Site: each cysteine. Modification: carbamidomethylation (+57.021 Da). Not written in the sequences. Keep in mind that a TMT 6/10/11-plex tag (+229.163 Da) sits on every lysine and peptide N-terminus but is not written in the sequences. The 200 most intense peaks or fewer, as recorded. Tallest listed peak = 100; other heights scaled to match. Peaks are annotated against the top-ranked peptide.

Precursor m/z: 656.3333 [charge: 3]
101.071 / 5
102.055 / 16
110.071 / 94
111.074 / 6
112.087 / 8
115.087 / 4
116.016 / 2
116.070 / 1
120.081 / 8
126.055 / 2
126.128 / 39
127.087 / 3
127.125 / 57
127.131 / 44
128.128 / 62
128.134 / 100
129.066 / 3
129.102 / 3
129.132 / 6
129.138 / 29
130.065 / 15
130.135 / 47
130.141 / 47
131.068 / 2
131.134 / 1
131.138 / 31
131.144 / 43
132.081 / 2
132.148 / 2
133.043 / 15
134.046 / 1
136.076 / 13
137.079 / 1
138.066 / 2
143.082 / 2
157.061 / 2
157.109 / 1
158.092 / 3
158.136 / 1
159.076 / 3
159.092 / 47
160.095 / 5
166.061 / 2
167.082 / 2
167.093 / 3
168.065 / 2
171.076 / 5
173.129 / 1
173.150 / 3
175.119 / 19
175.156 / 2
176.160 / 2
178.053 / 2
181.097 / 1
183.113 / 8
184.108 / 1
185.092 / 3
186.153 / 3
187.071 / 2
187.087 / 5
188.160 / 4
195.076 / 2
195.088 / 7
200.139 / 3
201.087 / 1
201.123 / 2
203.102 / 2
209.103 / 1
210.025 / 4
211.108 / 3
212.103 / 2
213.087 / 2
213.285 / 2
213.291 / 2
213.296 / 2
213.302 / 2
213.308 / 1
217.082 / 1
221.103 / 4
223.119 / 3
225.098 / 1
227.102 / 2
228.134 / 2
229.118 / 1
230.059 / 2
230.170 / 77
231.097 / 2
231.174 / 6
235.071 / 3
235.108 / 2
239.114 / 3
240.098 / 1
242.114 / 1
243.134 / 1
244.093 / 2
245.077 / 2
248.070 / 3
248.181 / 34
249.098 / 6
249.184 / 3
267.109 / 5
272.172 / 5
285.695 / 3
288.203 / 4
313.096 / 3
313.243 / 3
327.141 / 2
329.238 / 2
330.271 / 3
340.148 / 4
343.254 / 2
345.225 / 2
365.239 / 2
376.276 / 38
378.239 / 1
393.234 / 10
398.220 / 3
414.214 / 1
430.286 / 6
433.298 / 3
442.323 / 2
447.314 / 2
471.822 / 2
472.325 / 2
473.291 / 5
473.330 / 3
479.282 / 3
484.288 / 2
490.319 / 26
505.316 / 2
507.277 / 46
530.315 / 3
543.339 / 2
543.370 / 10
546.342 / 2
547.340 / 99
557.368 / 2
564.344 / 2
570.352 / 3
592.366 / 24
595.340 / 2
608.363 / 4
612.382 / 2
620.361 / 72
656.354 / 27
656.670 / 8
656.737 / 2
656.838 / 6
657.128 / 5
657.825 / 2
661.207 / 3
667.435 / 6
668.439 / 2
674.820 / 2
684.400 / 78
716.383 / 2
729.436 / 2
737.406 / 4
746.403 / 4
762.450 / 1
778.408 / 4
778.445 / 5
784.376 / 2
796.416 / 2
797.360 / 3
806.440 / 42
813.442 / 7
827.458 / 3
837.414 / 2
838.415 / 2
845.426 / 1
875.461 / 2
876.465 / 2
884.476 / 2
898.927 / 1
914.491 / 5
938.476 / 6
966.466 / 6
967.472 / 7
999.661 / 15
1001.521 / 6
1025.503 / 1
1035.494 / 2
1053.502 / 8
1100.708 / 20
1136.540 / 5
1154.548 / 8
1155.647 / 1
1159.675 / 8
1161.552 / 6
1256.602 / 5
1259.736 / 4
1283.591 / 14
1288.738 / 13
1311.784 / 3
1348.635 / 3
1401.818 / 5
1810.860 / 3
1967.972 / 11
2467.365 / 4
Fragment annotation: y1 (376.28) | y2 (490.32) | y3 (547.34) | y4 (684.40) | y5 (813.44) | y6 (914.49) | y7 (1001.52) | y8 (1161.55) | b1 (393.23) | b2 (507.28) | b3 (620.36) | b4 (806.44) | b5 (966.47) | b6 (1053.50) | b7 (1154.55) | b8 (1283.59) | y2-NH3 (473.29) | y3-NH3 (530.32) | y5-NH3 (796.42) | y5-H2O^2 (398.22) | b6-H2O (1035.49) | b7-H2O (1136.54) | a1 (365.24) | a2 (479.28) | a3 (592.37) | a4 (778.45) | a5 (938.48) | a6 (1025.50) | int HG-CO (167.09) | int HG (195.09) | int NI-CO (200.14) | int TE-CO (203.10) | int TE-H2O (213.09) | int NI (228.13) | int CS-H2O (230.06) | int TE (231.10) | int EH-CO (239.11) | int CS (248.07) | int EH-H2O (249.10) | int EH (267.11) | int NIW (414.21) | imm E (102.06) | imm H (110.07) | imm C(cam) (133.04) | imm Y (136.08) | imm W (159.09) | tag ion (230.17) | reporter (126.13) | reporter (127.13) | reporter (127.13) | reporter (128.13) | reporter (128.13) | reporter (129.13) | reporter (129.14) | reporter (130.14) | reporter (130.14) | reporter (131.13) | reporter (131.14) | reporter (131.14) | imm H iso1 (111.07) | reporter iso1 (132.15) | imm C(cam) iso1 (134.05) | imm Y iso1 (137.08) | imm W iso1 (160.10) | tag ion iso1 (231.17) | b5 iso1 (967.47)
Proposed peptide: YNIWCSTEHGNK - 99%
Elemental formula: C81[13C]8H133N21[15N]2O25S
Calculated monoisotopic mass: 1965.9773 Da
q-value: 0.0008
Protein match: YTH domain-containing family protein 2 (YTHDF2, Q9Y5A9)
Species: Homo sapiens
Order not fixed by the main ion series: none

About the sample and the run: Sample organism: Homo sapiens. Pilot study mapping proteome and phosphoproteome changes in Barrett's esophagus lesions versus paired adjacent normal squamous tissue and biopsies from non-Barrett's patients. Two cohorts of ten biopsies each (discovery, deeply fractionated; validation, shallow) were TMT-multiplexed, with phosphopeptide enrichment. The sample: material: esophageal biopsy; multiplexed: Barrett's esophagus, paired adjacent normal and non-Barrett's control biopsies. Cleaved with trypsin. Instrument for these spectra: Q Exactive HF-X. Processing: isotope clusters collapsed and converted to charge 1; other peaks left as measured.